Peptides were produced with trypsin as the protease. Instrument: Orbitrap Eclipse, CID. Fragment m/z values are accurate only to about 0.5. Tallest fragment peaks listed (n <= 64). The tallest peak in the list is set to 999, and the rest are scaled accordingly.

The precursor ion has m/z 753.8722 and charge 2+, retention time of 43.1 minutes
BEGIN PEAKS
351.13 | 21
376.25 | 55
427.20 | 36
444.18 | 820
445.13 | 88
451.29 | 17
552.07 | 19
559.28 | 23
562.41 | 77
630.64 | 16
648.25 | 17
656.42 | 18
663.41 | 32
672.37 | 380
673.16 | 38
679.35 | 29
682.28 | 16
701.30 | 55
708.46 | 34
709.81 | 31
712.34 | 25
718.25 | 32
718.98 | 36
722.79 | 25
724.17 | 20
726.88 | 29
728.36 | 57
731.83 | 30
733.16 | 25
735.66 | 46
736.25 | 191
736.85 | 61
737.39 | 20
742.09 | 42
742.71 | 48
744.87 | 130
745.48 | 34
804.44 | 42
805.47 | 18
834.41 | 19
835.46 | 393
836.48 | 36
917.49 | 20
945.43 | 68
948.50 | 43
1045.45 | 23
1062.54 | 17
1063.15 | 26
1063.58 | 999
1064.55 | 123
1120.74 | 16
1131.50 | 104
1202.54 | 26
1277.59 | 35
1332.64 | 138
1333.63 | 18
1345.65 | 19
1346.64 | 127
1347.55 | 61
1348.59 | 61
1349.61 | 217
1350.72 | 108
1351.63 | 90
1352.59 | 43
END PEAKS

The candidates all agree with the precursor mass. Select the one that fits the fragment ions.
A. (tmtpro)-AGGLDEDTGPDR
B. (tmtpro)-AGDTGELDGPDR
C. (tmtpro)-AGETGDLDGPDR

(tmtpro)-AGETGDLDGPDR, choice C. b and y ions matched in the spectrum: 7 for A, 10 for B and 13 for C.

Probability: 99%
Interpreted peaks: [(444.18, "y4"), (559.28, "y5 +D"), (672.37, "y6 +L"), (945.43, "y9 +TGD"), (1131.50, "y11 +GE"), (376.25, "b1 +(tmtpro)-A"), (562.41, "b3 +GE"), (663.41, "b4 +T"), (835.46, "b6 +GD"), (948.50, "b7 +L"), (1063.58, "b8 +D"), (1332.64, "b11 +GPD"), (427.20, "y4-NH3"), (1045.45, "b8-H2O"), (744.87, "prec-H2O(2+)"), (445.13, "y4 iso1"), (836.48, "b6 iso1"), (1064.55, "b8 iso1"), (1333.63, "b11 iso1")]